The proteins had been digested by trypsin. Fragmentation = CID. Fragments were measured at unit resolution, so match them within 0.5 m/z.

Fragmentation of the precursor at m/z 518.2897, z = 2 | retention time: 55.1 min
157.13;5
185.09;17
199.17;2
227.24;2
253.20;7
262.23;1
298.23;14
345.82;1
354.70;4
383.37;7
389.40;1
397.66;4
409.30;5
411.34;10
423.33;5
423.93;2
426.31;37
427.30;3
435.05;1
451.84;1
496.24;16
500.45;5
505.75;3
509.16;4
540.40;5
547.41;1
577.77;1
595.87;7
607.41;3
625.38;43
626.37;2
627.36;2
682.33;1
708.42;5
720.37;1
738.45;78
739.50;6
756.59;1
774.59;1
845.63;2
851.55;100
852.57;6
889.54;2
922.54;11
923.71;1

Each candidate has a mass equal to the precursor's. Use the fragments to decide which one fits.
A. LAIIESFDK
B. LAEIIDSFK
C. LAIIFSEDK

Answer: A

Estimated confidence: 0.99
Fragment ions: 157.13 a2+; 185.09 b2+; 262.23 y2+; 298.23 b3+; 383.37 a4+; 409.30 y3+; 411.34 b4+; 426.31 y7++; 496.24 y4+; 540.40 b5+; 607.41 y5-H2O+; 625.38 y5+; 626.37 y5+ isotope; 627.36 b6+; 738.45 y6+; 739.50 y6+ isotope; 851.55 y7+; 852.57 y7+ isotope; 889.54 b8+; 922.54 y8+; 923.71 y8+ isotope